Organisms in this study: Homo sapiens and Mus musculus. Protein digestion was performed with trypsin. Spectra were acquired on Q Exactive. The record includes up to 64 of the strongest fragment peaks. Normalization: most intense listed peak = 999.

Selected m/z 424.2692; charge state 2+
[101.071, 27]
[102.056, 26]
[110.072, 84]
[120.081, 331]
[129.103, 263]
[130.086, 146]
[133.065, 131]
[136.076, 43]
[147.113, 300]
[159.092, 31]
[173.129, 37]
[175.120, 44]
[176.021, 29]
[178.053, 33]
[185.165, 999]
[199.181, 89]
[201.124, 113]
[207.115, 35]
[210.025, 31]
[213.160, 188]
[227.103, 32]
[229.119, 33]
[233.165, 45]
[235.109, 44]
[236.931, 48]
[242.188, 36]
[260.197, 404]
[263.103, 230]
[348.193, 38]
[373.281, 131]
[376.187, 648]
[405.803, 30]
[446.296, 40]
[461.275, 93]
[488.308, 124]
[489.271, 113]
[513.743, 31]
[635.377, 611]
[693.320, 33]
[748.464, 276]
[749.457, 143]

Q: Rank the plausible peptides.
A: VLFDILK
Confidence: almost certain, 99%
Other contenders: none found

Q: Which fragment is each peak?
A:
147.113,y1 +K
260.197,y2 +L
373.281,y3 +I
488.308,y4 +D
635.377,y5 +F
748.464,y6 +L
213.160,b2 +VL
129.103,y1-H2O
130.086,y1-NH3
242.188,y2-H2O
185.165,a2
201.124,int DI-CO
229.119,int DI
235.109,int FD-CO
263.103,int FD
376.187,int LFD
489.271,int LFDI
120.081,immonium F

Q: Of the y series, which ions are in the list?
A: y1, y2, y3, y4, y5 and y6.

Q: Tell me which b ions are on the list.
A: b2.